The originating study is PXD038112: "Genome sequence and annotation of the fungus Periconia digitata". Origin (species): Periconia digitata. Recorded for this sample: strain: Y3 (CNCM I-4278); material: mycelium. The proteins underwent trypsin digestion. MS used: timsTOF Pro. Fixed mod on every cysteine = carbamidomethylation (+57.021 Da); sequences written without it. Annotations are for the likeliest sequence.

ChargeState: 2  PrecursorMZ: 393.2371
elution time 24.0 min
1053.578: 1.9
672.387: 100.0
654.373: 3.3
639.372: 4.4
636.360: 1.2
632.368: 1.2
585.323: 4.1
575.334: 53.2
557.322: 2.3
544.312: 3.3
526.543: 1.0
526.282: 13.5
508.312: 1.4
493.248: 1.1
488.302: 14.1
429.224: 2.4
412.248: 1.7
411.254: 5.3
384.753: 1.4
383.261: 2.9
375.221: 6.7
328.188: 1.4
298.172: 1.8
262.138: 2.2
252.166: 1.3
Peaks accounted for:
- y2, 262.138
- y3, 375.221
- y4, 488.302
- y5, 575.334
- y6, 672.387
- b3, 298.172
- b4, 411.254
- b6, 639.372
- y5-H2O, 557.322
- y6-H2O, 654.373
- y6-NH3 2+, 328.188
- a4, 383.261
- int. PSLLD, 526.282
Match: LPSLLDK
Confidence in the match: near certain, 99%
Also possible: n/a
Chemical formula: C36H64N8O11
Mass error: -12.5 ppm
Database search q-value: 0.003
From protein: UDP-galactopyranose mutase (PDIGIT_LOCUS7641, A0A9W4XN45)
Protein positions: 458-464
Neutral mass: 784.460 Da